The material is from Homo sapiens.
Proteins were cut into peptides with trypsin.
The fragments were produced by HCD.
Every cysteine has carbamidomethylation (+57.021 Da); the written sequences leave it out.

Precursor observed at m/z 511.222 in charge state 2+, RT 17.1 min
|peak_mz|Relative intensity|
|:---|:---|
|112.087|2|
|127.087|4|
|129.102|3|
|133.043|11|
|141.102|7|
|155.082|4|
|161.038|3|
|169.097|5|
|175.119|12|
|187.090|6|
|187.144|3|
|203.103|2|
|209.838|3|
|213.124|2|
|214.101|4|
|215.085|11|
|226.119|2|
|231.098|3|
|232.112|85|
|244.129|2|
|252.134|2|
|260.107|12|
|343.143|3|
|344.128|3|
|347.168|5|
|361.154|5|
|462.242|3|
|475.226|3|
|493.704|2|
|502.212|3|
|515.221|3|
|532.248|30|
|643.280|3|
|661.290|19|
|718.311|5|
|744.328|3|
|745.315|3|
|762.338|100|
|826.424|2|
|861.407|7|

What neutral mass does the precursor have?
Subtract 1.00728 from the m/z and multiply the result by 2: 1020.429 Da.

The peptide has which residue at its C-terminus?
Residue: arginine (R).

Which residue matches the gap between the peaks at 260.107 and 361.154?
The spacing of 101.047 matches threonine (T), whose residue mass is 101.048.

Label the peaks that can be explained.
immonium R-NH3	112.087
a1	133.043
y1	175.119
TE-CO internal	203.103
TE internal	231.098
a2	232.112
b2	260.107
b3-H2O	343.143
y3	347.168
b3	361.154
y4	475.226
p-H2O²⁺	502.212
y5-NH3	515.221
y5	532.248
y6-H2O	643.280
y6	661.290
y7-H2O	744.328
y7-NH3	745.315
y7	762.338
y8	861.407

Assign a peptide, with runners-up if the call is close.
CVTEGQGDR (prob. 0.99)

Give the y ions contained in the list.
y1, y3, y4, y5, y6, y7 and y8.